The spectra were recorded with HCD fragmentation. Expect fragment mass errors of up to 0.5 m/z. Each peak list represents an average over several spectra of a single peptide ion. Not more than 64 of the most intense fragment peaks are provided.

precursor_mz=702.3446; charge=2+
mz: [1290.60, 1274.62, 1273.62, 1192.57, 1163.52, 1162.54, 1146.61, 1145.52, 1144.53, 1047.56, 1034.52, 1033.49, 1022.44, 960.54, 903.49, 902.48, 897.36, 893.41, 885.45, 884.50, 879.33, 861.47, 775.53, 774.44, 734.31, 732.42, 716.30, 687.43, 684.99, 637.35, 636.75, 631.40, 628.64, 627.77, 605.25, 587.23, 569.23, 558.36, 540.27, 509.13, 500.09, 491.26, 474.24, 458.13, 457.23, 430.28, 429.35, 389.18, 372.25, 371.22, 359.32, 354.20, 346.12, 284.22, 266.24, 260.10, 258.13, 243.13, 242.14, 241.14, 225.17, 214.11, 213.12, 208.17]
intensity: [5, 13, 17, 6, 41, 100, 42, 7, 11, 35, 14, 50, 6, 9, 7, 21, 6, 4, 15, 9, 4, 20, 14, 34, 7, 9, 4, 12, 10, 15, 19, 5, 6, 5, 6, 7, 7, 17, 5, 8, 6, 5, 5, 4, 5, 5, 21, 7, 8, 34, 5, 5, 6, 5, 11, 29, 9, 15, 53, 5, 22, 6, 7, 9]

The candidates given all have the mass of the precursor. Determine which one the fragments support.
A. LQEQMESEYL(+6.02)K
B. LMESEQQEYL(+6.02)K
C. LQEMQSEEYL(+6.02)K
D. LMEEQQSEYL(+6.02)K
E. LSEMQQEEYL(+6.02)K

C, peptide LQEMQSEEYL(+6.02)K.

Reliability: 99%
Peak assignments:
- y2, 266.24
- y3, 429.35
- y4, 558.36
- y5, 687.43
- y6, 774.44
- y7, 902.48
- y8, 1033.49
- y9, 1162.54
- y10, 1290.60
- b2, 242.14
- b3, 371.22
- y4-H2O, 540.27
- y7-H2O, 884.50
- y7-NH3, 885.45
- y9-H2O, 1144.53
- y10-NH3, 1273.62
- b2-NH3, 225.17
- b3-NH3, 354.20
- a4, 474.24
- b3 iso1, 372.25
- y3 iso1, 430.28
- y6 iso1, 775.53
- y7 iso1, 903.49
- y8 iso1, 1034.52
- y9 iso1, 1163.52
- y10-NH3 iso1, 1274.62